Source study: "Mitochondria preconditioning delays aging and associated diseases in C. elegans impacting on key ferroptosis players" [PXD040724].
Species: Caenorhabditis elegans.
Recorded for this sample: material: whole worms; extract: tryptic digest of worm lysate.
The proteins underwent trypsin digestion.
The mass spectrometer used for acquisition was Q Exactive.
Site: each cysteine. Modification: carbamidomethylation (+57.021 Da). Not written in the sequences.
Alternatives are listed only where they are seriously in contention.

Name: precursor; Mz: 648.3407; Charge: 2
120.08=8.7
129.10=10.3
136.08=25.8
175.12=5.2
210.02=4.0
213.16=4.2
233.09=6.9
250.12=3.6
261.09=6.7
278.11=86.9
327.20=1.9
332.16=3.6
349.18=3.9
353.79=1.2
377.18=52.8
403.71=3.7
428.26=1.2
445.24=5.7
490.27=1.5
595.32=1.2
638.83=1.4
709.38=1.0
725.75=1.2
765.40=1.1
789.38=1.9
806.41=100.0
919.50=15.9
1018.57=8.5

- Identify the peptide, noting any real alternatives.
  YNVIPNSGYLR, 0.99

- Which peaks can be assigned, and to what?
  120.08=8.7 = unassigned
129.10=10.3 = unassigned
136.08=25.8 = imm Y
175.12=5.2 = y1+
210.02=4.0 = unassigned
213.16=4.2 = int VI
233.09=6.9 = unassigned
250.12=3.6 = a2+
261.09=6.7 = b2-NH3+
278.11=86.9 = b2+
327.20=1.9 = int NVI
332.16=3.6 = unassigned
349.18=3.9 = a3+
353.79=1.2 = unassigned
377.18=52.8 = b3+
403.71=3.7 = y7++
428.26=1.2 = unassigned
445.24=5.7 = unassigned
490.27=1.5 = b4+
595.32=1.2 = y5+
638.83=1.4 = unassigned
709.38=1.0 = unassigned
725.75=1.2 = unassigned
765.40=1.1 = unassigned
789.38=1.9 = y7-NH3+
806.41=100.0 = y7+
919.50=15.9 = y8+
1018.57=8.5 = y9+

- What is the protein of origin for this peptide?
  Signal peptidase complex subunit 3 (spcs-3, P34525), residues 148 to 158.